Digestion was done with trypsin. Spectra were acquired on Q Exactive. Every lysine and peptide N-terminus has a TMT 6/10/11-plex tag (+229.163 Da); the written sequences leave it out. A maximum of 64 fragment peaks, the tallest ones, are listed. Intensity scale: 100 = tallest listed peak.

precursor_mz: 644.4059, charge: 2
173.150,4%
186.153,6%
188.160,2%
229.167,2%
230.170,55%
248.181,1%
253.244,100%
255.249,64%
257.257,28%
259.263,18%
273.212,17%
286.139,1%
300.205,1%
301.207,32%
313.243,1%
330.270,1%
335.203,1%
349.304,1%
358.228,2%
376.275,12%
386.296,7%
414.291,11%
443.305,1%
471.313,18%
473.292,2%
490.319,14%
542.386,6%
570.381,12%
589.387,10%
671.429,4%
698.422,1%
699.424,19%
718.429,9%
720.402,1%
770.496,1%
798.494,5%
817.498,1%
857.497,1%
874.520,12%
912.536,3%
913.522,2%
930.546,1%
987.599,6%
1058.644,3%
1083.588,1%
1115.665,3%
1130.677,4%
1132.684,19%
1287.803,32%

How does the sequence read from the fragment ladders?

In neutral form, the 2+ precursor at m/z 644.4059 has a mass of 1286.797 Da.

y series, read from the C-terminus, starting from water plus a proton (19.018):
y1 376.275: +357.257 = K(+229.16)
y2 490.319: +114.044 = N
y3 589.387: +99.068 = V
y4 718.429: +129.042 = E
y5 817.498: +99.069 = V
y6 874.520: +57.022 = G
y7 987.599: +113.079 = L/I
Going from the last y ion to the whole peptide (MH+): 300.21 = A with the terminal +229.16

b ions read from the N-terminal end; the starting point is a proton (1.007):
b1 301.207: +300.200 = A with the terminal +229.16
b2 414.291: +113.084 = L/I
b3 471.313: +57.022 = G
b4 570.381: +99.068 = V
b5 699.424: +129.043 = E
b6 798.494: +99.070 = V
b7 912.536: +114.042 = N
The gap from the last b ion to the whole peptide (MH+, less water) is 357.26, which corresponds to K(+229.16)

AIGVEVNK is the matched peptide, and its calculated mass is 1286.796 Da. The ladders do not distinguish L from I.

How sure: firm
Peak labels: cleaved tag at 230.170, a1 at 273.212, int. GVE at 286.139, b1 at 301.207, y1 at 376.275, a2 at 386.296, b2 at 414.291, b3 at 471.313, y2-NH3 at 473.292, y2 at 490.319, a4 at 542.386, b4 at 570.381, y3 at 589.387, a5 at 671.429, b5 at 699.424, y4 at 718.429, a6 at 770.496, b6 at 798.494, y5 at 817.498, y6-NH3 at 857.497, y6 at 874.520, b7 at 912.536, y7 at 987.599, p at 1287.803